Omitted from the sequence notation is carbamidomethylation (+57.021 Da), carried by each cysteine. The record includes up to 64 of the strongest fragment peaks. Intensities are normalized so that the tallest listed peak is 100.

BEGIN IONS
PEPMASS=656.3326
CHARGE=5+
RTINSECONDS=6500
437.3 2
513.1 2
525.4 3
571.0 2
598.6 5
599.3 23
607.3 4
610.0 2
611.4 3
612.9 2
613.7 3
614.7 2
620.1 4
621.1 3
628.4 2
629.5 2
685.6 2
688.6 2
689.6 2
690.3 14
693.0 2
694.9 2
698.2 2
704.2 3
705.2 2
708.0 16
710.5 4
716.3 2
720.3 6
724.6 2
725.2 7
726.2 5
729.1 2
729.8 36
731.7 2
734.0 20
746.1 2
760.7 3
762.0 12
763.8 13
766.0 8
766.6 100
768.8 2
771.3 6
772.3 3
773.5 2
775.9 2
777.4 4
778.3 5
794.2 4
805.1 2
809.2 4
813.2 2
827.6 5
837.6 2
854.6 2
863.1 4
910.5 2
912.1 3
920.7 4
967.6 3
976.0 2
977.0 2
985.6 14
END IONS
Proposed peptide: DTFSAFGKILSCKVAVDELGNAKGYGFVHF
Chance of being right: 90%
Other candidates: none in contention
Formula: C151H225N37O43S; Precursor mass error: -0.4 ppm; Explained intensity: 6%; Source protein: Polyadenylate-binding protein, cytoplasmic and nuclear (pab1, P31209); Position in protein: 186-215; Organism: Schizosaccharomyces pombe
Ion assignments:
  599.3 y11^2
  967.6 b9

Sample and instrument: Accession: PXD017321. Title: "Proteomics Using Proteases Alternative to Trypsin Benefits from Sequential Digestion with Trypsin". In terms of species, the sample is from Schizosaccharomyces pombe OY26. Fragmentation: CID; instrument: LTQ Orbitrap Elite. Fragments were measured at unit resolution, so match them within 0.5 m/z.